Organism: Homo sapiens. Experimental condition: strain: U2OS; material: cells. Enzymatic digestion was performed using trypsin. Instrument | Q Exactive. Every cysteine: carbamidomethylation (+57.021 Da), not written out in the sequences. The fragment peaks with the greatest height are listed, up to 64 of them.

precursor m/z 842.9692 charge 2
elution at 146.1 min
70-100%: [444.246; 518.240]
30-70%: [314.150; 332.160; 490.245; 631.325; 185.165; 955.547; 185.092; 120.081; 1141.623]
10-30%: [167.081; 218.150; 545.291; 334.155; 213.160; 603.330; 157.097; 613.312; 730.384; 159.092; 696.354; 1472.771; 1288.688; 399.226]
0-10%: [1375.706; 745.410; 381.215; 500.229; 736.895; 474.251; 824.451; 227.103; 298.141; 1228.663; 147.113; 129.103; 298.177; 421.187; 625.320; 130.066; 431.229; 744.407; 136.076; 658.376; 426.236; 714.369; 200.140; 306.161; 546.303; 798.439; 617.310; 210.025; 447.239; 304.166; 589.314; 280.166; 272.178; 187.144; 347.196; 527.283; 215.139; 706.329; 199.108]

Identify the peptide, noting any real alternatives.
#1 VLPSFWIPSLTPEAK	secure

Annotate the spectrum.
m/z 147.113: y1
m/z 218.150: y2
m/z 347.196: y3
m/z 444.246: y4
m/z 545.291: y5
m/z 658.376: y6
m/z 745.410: y7
m/z 955.547: y9
m/z 1141.623: y10
m/z 1288.688: y11
m/z 1375.706: y12
m/z 1472.771: y13
m/z 736.895: y13^2+
m/z 213.160: b2
m/z 730.384: b6
m/z 129.103: y1-18
m/z 200.140: y2-18
m/z 426.236: y4-18
m/z 527.283: y5-18
m/z 824.451: y8-18
m/z 185.165: a2
m/z 157.097: internal PS-28
m/z 167.081: internal PS-18
m/z 185.092: internal PS
m/z 187.144: internal LT-28
m/z 199.108: internal TP
m/z 215.139: internal LT
m/z 227.103: internal PE
m/z 280.166: internal LPS-18
m/z 298.141: internal PEA
m/z 298.177: internal LPS
m/z 306.161: internal FW-28
m/z 314.150: internal PSF-18
m/z 332.160: internal PSF
m/z 334.155: internal FW
m/z 399.226: internal PSLT
m/z 421.187: internal SFW
m/z 447.239: internal FWI
m/z 518.240: internal PSFW
m/z 625.320: internal PSLTPE
m/z 631.325: internal PSFWI
m/z 120.081: F immonium
m/z 159.092: W immonium

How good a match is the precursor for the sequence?
The theoretical value, m/z 842.9691, yields a relative error of +0.2 ppm.